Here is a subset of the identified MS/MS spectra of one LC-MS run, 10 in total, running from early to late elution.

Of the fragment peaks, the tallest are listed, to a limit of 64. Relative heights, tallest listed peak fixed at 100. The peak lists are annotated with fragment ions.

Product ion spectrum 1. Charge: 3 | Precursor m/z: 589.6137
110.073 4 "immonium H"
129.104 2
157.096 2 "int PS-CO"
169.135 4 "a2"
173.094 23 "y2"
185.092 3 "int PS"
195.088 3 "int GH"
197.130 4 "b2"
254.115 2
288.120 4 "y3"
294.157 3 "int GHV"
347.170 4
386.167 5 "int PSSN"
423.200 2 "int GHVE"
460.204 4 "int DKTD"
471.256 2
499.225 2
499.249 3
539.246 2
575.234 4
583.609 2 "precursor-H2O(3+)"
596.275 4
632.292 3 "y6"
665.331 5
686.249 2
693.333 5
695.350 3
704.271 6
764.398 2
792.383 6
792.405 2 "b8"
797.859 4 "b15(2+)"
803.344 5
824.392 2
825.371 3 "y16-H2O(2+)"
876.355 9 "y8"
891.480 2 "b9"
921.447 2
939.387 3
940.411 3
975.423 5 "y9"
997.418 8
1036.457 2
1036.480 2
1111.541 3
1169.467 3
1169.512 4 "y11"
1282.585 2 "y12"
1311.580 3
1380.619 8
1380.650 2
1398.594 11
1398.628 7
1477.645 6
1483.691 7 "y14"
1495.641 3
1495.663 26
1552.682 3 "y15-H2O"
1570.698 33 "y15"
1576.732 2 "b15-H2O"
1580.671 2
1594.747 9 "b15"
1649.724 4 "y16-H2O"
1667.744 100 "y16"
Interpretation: VPSSNIGHVEDKTDDPG (98%)

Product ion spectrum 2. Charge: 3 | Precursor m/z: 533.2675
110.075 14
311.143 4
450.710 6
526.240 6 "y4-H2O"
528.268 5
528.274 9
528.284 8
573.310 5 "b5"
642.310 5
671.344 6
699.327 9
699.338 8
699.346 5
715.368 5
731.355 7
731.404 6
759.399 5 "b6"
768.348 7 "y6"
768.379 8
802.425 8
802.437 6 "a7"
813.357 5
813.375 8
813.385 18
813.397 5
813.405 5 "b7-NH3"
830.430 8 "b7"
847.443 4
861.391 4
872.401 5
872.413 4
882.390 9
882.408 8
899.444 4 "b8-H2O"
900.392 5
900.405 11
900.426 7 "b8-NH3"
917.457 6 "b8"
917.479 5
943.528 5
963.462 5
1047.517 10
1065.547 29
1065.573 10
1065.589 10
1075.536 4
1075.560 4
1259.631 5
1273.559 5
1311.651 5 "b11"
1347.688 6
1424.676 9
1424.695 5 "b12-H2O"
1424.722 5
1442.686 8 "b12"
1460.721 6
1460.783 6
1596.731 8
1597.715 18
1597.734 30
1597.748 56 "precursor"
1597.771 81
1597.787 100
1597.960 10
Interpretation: MARLTWASHEKMH (85%); none of these (15%)

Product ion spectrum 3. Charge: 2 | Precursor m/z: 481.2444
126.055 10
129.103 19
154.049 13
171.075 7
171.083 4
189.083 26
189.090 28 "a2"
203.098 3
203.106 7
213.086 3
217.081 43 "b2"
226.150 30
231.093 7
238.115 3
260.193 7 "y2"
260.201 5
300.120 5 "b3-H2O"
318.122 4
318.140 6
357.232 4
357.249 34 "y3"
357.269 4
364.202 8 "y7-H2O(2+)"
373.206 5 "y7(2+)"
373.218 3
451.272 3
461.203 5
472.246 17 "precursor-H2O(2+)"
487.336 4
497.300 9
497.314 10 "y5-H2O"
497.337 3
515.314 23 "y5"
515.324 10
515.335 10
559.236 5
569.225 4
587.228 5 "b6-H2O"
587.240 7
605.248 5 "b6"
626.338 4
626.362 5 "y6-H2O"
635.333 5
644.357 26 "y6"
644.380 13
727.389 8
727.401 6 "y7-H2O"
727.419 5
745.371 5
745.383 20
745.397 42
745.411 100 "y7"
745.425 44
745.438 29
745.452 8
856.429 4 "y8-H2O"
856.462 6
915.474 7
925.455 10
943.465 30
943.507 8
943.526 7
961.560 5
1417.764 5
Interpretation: SETEGTPKL (95%)

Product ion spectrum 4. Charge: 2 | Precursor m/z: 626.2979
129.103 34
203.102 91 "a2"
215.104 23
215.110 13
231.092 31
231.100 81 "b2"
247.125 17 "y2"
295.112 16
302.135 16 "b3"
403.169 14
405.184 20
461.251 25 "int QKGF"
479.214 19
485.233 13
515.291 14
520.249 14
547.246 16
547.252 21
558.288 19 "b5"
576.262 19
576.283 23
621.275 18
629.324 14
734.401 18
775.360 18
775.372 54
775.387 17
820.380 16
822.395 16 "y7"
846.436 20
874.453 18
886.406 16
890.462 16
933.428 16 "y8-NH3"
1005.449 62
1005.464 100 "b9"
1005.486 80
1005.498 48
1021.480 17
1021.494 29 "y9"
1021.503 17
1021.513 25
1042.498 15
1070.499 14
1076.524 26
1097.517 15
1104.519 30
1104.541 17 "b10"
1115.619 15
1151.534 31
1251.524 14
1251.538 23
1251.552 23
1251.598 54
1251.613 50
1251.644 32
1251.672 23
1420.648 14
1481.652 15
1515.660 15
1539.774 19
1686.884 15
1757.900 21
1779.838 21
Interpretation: TEAQKGFQDVE (85%); none of these (15%)

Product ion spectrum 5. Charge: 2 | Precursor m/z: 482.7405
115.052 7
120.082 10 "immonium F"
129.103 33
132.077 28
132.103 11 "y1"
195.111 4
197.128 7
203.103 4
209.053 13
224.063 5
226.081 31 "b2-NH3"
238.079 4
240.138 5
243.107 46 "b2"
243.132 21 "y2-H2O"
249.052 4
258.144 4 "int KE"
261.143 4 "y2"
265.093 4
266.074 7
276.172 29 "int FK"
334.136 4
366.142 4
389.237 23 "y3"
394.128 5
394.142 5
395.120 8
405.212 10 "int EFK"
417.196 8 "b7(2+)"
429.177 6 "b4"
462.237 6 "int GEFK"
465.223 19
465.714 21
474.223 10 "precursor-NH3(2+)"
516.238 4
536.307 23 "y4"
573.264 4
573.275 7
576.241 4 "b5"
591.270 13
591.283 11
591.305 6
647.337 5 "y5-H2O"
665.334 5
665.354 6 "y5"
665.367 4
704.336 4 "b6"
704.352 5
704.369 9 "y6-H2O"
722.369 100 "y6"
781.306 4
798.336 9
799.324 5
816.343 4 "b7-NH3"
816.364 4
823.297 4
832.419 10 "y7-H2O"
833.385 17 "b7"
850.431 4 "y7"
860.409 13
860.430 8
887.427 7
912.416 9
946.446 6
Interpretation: NQGEFKEL (99%)

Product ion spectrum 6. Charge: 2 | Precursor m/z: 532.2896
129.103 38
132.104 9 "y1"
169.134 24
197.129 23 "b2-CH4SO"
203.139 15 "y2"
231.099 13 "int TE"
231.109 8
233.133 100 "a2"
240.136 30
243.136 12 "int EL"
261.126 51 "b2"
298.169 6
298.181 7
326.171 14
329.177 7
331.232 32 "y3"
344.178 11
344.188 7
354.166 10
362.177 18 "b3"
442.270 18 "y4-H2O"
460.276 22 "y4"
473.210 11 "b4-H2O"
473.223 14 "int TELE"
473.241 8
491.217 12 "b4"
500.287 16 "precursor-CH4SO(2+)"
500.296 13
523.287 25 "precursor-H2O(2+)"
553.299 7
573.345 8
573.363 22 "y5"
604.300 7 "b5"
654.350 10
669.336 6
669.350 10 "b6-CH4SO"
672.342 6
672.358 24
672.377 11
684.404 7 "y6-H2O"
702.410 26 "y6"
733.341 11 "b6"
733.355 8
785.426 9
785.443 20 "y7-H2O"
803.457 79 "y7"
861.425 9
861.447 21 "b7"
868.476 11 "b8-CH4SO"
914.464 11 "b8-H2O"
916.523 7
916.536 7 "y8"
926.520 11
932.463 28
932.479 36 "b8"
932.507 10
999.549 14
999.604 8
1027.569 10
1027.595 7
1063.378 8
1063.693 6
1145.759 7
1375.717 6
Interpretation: M[Oxidation]LTELEKAL (99%)

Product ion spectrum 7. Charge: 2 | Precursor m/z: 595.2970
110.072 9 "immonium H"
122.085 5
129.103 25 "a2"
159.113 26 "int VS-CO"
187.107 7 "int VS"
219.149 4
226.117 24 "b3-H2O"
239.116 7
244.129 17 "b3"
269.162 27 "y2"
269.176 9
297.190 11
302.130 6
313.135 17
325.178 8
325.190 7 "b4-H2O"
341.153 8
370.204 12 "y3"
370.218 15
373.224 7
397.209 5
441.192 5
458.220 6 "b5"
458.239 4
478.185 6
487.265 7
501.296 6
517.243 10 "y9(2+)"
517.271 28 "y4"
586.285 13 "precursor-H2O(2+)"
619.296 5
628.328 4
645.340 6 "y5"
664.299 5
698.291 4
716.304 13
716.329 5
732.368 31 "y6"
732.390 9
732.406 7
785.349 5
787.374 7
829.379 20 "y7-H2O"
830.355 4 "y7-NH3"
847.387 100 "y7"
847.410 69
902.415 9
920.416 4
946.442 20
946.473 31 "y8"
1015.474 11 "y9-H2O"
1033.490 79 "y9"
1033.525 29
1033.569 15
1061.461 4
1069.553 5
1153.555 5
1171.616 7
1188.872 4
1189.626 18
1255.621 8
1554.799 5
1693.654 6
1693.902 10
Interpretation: GVSVDSQFTHL (99%)

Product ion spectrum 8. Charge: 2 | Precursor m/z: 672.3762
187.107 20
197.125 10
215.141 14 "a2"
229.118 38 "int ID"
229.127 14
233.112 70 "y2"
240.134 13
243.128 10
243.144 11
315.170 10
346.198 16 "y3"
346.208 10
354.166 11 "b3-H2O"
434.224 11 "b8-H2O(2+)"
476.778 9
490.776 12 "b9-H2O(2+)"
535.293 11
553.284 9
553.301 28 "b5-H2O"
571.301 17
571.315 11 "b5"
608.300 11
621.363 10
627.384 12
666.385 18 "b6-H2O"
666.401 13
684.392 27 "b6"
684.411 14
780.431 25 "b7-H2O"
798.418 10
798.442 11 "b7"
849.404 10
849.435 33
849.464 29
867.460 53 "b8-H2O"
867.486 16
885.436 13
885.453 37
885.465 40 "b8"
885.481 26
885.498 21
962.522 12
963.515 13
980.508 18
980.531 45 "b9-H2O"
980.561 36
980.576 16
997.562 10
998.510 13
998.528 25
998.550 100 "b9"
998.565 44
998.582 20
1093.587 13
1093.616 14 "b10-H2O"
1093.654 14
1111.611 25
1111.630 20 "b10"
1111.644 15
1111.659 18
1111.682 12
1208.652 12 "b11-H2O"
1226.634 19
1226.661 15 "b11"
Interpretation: ELEKALNSIIDV (99%)

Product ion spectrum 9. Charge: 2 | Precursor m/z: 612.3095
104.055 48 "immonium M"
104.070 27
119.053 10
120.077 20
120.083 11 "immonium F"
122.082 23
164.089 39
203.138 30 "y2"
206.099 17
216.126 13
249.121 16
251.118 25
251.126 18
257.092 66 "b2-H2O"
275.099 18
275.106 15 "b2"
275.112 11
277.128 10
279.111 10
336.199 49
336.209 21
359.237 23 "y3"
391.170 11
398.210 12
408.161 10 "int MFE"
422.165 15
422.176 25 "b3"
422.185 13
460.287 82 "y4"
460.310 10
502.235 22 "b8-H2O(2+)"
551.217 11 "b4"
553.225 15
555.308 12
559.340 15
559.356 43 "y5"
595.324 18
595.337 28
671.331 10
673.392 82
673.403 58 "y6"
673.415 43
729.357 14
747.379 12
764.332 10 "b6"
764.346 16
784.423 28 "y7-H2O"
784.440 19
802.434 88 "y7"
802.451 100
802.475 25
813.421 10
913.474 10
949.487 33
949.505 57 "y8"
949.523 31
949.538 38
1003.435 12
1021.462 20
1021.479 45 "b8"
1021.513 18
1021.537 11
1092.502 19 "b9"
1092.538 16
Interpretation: [Acetyl]-TMFENVTRAL (99%)

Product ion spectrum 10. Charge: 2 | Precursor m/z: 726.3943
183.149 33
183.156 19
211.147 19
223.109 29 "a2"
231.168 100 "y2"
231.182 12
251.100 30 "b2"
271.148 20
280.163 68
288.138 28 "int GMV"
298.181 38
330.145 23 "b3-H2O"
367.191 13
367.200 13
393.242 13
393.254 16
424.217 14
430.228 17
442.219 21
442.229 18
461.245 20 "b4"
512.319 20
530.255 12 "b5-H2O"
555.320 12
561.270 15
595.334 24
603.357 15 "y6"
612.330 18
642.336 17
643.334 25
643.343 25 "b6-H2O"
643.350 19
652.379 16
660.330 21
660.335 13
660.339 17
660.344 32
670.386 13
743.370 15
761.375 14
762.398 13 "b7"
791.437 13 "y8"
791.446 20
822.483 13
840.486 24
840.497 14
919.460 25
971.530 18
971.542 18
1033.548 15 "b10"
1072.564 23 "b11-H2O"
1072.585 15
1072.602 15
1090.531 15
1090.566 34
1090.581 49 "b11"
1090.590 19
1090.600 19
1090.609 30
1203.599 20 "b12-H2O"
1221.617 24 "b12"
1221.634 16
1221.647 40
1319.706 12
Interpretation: YSPISITSALGMVL (99%)

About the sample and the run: This one is from Homo sapiens. Sample details: run type: fraction series; strain: IHW09084; material: HLA-homozygous B lymphoblastoid cells; medium: RPMI with 15% fetal bovine serum and sodium pyruvate; extract: HLA-DQ-bound peptides (SPVL3 antibody affinity eluate); fraction: RP-HPLC fraction 16. The peptides went into the measurement without being digested by a protease. Instrument = TripleTOF 5600.